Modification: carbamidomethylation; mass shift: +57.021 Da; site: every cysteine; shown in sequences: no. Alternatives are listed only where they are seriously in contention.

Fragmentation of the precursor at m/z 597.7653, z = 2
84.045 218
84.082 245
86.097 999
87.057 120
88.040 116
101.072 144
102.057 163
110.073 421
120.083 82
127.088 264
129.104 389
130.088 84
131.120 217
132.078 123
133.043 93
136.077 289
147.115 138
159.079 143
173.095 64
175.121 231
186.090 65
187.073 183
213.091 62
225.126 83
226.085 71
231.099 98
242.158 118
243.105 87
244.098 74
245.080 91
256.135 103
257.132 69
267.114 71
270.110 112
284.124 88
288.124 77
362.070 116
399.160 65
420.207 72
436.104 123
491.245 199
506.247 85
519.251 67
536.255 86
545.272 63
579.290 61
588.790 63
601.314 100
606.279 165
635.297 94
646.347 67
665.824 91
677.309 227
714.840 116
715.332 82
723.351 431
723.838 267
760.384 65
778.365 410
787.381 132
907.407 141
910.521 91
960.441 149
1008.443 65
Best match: DATETADAMNR
Match confidence: 0.99
PTMs: none
Share of listed intensity explained: 28%
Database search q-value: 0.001
Protein's organism: Homo sapiens
Termini: one end was not made by the enzyme
Stretches of unproven order: D1-A2, M9-N10
Explained peaks:
84.045 218 immonium E-H2O
84.082 245 n/a
86.097 999 n/a
87.057 120 immonium N
88.040 116 a(1)
101.072 144 n/a
102.057 163 immonium E
110.073 421 n/a
120.083 82 n/a
127.088 264 n/a
129.104 389 n/a
130.088 84 n/a
131.120 217 n/a
132.078 123 n/a
133.043 93 n/a
136.077 289 n/a
147.115 138 n/a
159.079 143 a(2)
173.095 64 n/a
175.121 231 y(1)
186.090 65 n/a
187.073 183 b(2)
213.091 62 n/a
225.126 83 n/a
226.085 71 n/a
231.099 98 n/a
242.158 118 n/a
243.105 87 n/a
244.098 74 n/a
245.080 91 n/a
256.135 103 n/a
257.132 69 n/a
267.114 71 n/a
270.110 112 b(3)-H2O
284.124 88 n/a
288.124 77 b(3)
362.070 116 n/a
399.160 65 b(4)-H2O
420.207 72 y(3)
436.104 123 n/a
491.245 199 y(4)
506.247 85 n/a
519.251 67 n/a
536.255 86 n/a
545.272 63 n/a
579.290 61 n/a
588.790 63 n/a
601.314 100 n/a
606.279 165 y(5)
635.297 94 n/a
646.347 67 n/a
665.824 91 n/a
677.309 227 y(6)
714.840 116 n/a
715.332 82 n/a
723.351 431 n/a
723.838 267 n/a
760.384 65 n/a
778.365 410 y(7)
787.381 132 n/a
907.407 141 y(8)
910.521 91 n/a
960.441 149 n/a
1008.443 65 y(9)

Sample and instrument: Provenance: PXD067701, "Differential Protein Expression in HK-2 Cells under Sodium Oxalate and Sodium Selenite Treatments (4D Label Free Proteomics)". Organism: Homo sapiens. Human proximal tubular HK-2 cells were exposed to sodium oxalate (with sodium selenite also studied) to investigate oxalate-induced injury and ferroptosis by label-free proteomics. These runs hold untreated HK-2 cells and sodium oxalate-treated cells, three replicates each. Experimental condition: strain: HK-2; material: cells; treatment: sodium oxalate. Peptides were generated by digestion with trypsin. Instrument: Q Exactive (fragmentation by HCD).